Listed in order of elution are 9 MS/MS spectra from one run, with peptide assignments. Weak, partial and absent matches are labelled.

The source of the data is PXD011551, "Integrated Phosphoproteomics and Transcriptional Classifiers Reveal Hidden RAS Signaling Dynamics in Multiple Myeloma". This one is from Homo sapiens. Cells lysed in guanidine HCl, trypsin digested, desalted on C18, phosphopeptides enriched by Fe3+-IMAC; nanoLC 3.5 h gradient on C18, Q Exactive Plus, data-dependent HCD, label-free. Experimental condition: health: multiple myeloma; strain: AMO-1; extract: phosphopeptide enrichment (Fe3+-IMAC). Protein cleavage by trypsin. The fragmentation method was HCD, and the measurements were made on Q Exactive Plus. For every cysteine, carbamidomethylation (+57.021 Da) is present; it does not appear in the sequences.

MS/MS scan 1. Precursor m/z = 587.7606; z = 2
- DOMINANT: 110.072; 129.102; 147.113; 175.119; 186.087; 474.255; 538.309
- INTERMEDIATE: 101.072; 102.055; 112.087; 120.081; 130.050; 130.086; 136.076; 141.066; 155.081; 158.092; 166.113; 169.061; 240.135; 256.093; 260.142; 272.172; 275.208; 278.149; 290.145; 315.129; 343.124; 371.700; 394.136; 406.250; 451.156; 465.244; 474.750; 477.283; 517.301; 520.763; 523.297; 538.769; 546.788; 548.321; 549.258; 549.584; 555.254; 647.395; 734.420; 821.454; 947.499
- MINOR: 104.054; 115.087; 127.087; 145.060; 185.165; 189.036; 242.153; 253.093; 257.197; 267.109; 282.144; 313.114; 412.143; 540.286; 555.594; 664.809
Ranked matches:
  [Acetyl]-SGS[Phospho]SSVAAMKK - 85%
  [Acetyl]-S[Phospho]GSSSVAAMKK - 10%
PTMs: acetylation on the N-terminus and phosphorylation on S3; Precursor mass error: -2.9 ppm; Intensity explained: 48%; Observed mass: 1173.507 Da
Labelled peaks under the best match:
y1	147.113
y2	275.208
y3	406.250
y4	477.283
y5	548.321
y6	647.395
y7	734.420
y8	821.454
b1	130.050
y1-H2O	129.102
y1-NH3	130.086
y2-H2O	257.197
y10-H3PO4	947.499
y10-H3PO4^2	474.255
b2-H2O	169.061
b3-H3PO4	256.093
b4-H3PO4	343.124
a1	102.055
precursor-H3PO4^2	538.769
imm(M)	104.054

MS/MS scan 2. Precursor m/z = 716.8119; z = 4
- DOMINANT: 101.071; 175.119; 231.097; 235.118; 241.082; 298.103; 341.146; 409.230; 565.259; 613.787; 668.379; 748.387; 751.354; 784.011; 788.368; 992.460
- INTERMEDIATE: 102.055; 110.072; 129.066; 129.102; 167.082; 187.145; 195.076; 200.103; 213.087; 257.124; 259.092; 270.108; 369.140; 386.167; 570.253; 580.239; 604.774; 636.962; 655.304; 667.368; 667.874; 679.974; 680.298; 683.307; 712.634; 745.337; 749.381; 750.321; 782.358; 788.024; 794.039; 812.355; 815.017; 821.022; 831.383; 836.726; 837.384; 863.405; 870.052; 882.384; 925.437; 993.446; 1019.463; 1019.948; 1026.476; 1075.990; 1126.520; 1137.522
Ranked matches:
  EEGAQTLEEDRAQT[Phospho]PHEDGGPQPHR - 98%
PTMs: phosphorylation on T14; Precursor mass error: +0.9 ppm; Intensity explained: 55%; Observed mass: 2863.218 Da
Labelled peaks:
y1	175.119
y3	409.230
y7	748.387
y8	863.405
y9	992.460
y10^2	565.259
y11^2	613.787
y18^3	712.634
y19^3	750.321
y20^3	784.011
b2	259.092
y12-H3PO4^2	655.304
y18-H3PO4^2	1019.463
y20-H3PO4^2	1126.520
b2-H2O	241.082
b3-H2O	298.103
b4-H2O	369.140
a1	102.055
a2	231.097
int(GA)	129.066
int(AQ)	200.103
int(PH)	235.118
int(GAQ)	257.124
int(EGAQ)	386.167
imm(Q)	101.071
imm(H)	110.072

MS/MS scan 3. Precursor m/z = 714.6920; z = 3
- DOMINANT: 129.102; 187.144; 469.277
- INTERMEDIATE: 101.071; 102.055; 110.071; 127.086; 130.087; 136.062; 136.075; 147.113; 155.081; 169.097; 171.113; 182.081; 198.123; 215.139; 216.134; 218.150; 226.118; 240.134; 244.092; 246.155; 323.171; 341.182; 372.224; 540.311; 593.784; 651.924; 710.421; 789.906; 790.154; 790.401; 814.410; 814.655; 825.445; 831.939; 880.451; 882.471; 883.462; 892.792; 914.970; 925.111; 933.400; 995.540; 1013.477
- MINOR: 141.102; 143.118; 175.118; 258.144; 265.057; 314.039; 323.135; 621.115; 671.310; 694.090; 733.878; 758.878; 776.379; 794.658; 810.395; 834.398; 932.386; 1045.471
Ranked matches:
  SKPS[Phospho]PQKDQALGDGIAPPQK - 95%
  S[Phospho]KPSPQKDQALGDGIAPPQK - 5%
PTMs: phosphorylation on S4; Precursor mass error: +1.1 ppm; Intensity explained: 51%; Observed mass: 2141.054 Da
Labelled peaks under the best match:
y1	147.113
y3	372.224
y4	469.277
y5	540.311
y7	710.421
y8	825.445
y9	882.471
y10	995.540
y16^2	831.939
b2	216.134
y1-H2O	129.102
y1-NH3	130.087
y2-NH3	258.144
y18-H3PO4^2	914.970
b2-H2O	198.123
b5-H3PO4^2	240.134
int(PPQ)	323.171
imm(Q)	101.071

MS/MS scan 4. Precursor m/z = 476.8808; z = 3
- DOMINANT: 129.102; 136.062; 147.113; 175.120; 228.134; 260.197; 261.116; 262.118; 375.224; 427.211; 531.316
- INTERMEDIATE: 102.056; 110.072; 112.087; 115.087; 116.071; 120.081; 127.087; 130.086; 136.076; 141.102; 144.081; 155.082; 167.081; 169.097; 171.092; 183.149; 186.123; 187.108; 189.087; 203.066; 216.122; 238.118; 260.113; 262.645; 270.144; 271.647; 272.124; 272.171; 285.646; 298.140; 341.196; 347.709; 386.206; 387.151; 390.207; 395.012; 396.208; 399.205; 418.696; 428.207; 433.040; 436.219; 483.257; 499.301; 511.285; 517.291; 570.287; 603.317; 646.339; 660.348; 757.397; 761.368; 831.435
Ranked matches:
  GKDS[Phospho]LSDDGVDLK - 85%
  GKDSLS[Phospho]DDGVDLK - 15%
PTMs: phosphorylation on S4; Precursor mass error: +1.7 ppm; Intensity explained: 35%; Observed mass: 1427.621 Da
Labelled peaks under the best match:
y1	147.113
y2	260.197
y3	375.224
y5	531.316
y6	646.339
y7	761.368
b2	186.123
y1-H2O	129.102
y1-NH3	130.086
b2-NH3	169.097
b5-H3PO4	483.257
b6-H3PO4	570.287
b6-H3PO4^2	285.646
int(DGV)	272.124
int(DDGV)	387.151

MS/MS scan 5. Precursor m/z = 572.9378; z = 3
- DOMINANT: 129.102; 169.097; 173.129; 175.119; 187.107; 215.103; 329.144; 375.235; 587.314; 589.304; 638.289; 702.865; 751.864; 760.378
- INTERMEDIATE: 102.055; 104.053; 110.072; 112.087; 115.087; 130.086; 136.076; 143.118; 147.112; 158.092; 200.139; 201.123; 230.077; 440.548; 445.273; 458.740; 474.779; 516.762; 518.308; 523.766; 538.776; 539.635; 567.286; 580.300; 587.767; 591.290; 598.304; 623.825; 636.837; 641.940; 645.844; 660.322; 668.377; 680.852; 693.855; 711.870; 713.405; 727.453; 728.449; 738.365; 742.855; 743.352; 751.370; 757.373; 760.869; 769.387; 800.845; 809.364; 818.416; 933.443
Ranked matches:
  VDNLTYRTS[Phospho]PDSLR - 85%
  VDNLTYRT[Phospho]SPDSLR - 10%
PTMs: phosphorylation on S9; Precursor mass error: +2.1 ppm; Intensity explained: 49%; Observed mass: 1715.792 Da
Labelled peaks under the best match:
y1	175.119
y3	375.235
y5	587.314
y9^2	587.767
y10^2	638.289
y13^2	809.364
b2	215.103
b3	329.144
y1-NH3	158.092
y9-H3PO4^2	538.776
y10-H3PO4^2	589.304
y11-H3PO4^2	645.844
y12-H3PO4^2	702.865
y12-H2O^2	742.855
y13-H3PO4^2	760.378
b9-H3PO4^2	516.762
a2	187.107
int(SL-CO)	173.129
int(SL)	201.123
int(DN)	230.077
imm(R-NH3)	112.087
imm(Y)	136.076

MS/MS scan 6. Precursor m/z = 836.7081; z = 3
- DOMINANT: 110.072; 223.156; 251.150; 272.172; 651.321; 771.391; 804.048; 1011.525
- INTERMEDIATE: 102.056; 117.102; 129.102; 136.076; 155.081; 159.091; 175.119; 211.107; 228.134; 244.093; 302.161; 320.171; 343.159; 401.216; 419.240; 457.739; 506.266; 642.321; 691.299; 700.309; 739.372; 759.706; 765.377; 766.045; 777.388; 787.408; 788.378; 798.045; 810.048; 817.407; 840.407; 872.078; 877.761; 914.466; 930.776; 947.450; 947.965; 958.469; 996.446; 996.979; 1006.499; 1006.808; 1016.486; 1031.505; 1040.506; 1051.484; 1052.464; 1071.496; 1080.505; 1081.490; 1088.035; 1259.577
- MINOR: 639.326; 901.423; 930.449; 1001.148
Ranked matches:
  HLS[Phospho]VSSQNPGRSS[Phospho]PPPGYVPER - 65%
  HLS[Phospho]VSSQNPGRS[Phospho]SPPPGYVPER - 15%
Observed mass: 2507.102 Da
Labelled peaks under the best match:
y1	175.119
y3	401.216
y7	817.407
y8	914.466
y8^2	457.739
y9	1011.525
y9^2	506.266
y14^2	788.378
y18^2	996.446
b2	251.150
y14-H3PO4^2	739.372
y18-H3PO4^2	947.450
y20-H3PO4^2	1080.505
b3-H3PO4	320.171
b4-H3PO4	419.240
b13-H3PO4^2	700.309
a2	223.156
precursor-H3PO4^3	804.048
int(PG)	155.081
imm(E)	102.056
imm(H)	110.072
imm(Y)	136.076

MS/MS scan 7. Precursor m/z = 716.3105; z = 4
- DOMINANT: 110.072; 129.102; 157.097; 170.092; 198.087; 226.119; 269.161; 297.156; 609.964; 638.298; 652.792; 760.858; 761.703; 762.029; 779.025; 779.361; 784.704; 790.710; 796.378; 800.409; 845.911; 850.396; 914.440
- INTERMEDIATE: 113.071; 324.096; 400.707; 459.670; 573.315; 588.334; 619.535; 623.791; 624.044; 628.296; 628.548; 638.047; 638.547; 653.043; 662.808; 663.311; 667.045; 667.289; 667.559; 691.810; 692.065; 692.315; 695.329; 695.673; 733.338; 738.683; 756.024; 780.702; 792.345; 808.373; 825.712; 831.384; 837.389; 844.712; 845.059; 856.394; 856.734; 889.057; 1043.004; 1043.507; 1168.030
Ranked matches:
  VGS[Phospho]AS[Phospho]SEGSIHVAMGNFRDPDRMPGK - 40%
  VGS[Phospho]ASS[Phospho]EGSIHVAMGNFRDPDRMPGK - 40%
  VGS[Phospho]ASSEGS[Phospho]IHVAMGNFRDPDRMPGK - 5%
Observed mass: 2861.213 Da
Labelled peaks under the best match:
y5	588.334
y7	800.409
y7^2	400.707
y12^2	695.329
y13^2	760.858
y14^2	796.378
y15^2	845.911
y16^2	914.440
y16^3	609.964
y19^2	1043.004
y19^3	695.673
y20^3	738.683
b2	157.097
b3	324.096
y15-NH3^2	837.389
b3-H3PO4	226.119
b4-H3PO4	297.156
a2	129.102
precursor-H3PO4^4	691.810
imm(H)	110.072
precursor-H3PO4^4+i	692.065
precursor-H3PO4^4+2i	692.315
y19^2+i	1043.507

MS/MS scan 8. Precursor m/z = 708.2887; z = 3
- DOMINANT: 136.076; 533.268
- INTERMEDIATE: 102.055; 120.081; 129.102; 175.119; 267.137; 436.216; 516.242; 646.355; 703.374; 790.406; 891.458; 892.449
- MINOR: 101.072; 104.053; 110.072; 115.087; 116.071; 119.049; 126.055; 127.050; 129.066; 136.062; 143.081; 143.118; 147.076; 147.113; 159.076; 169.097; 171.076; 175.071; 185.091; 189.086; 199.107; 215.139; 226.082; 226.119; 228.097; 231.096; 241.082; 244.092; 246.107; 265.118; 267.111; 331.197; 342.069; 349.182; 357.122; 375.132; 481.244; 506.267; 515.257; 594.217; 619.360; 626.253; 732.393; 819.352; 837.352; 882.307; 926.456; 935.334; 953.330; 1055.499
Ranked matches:
  SSS[Phospho]MSSLT[Phospho]GAYTSGIPSSSR - 25%
  SSS[Phospho]MSS[Phospho]LTGAYTSGIPSSSR - 20%
  SSS[Phospho]MS[Phospho]SLTGAYTSGIPSSSR - 15%
  SSS[Phospho]MSSLTGAY[Phospho]TSGIPSSSR - 5%
Observed mass: 2121.844 Da
Labelled peaks under the best match:
y1	175.119
y3	349.182
y4	436.216
y5	533.268
y5^2	267.137
y6	646.355
y7	703.374
y8	790.406
y9	891.458
b2	175.071
b3	342.069
y5-H2O	515.257
y5-NH3	516.242
b3-H3PO4	244.092
b4-H3PO4	375.132
a2	147.076
int(GA-CO)	101.072
int(GA)	129.066
int(TS-H2O)	171.076
int(PS)	185.091
int(TS)	189.086
int(TSG-H2O)	228.097
int(TSG)	246.107
int(YT)	265.118
imm(M)	104.053
imm(Y)	136.076

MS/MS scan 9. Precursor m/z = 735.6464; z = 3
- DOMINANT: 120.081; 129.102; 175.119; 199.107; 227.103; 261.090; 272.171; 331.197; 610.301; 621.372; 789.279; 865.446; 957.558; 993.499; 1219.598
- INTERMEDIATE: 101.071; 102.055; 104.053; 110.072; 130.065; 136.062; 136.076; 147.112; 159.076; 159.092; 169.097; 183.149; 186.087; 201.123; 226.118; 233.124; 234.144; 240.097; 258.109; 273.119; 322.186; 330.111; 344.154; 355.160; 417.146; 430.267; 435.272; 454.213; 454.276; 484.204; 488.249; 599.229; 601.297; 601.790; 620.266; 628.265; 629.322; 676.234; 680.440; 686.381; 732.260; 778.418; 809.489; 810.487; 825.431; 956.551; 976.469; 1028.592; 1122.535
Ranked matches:
  [Acetyl]-AM[Oxidation]S[Phospho]SGGSGGGVPEQEDSVLFR - 55%
  [Acetyl]-AM[Oxidation]SSGGS[Phospho]GGGVPEQEDSVLFR - 25%
  [Acetyl]-AM[Oxidation]SS[Phospho]GGSGGGVPEQEDSVLFR - 15%
Observed mass: 2203.917 Da
Labelled peaks under the best match:
y1	175.119
y2	322.186
y3	435.272
y5	621.372
y7	865.446
y8	993.499
y9	1122.535
y10	1219.598
y10^2	610.301
b2	261.090
y8-NH3	976.469
y8-H2O^2	488.249
y10-H2O^2	601.297
y10-NH3^2	601.790
b3-H3PO4	330.111
b4-H3PO4	417.146
b9-H3PO4	732.260
b10-H3PO4	789.279
int(PE-CO)	199.107
int(PE)	227.103
int(EQ-H2O)	240.097
int(EQ)	258.109
int(PEQ)	355.160
int(PEQE)	484.204
int(PEQED)	599.229
imm(Q)	101.071
imm(E)	102.055
imm(M)	104.053
imm(F)	120.081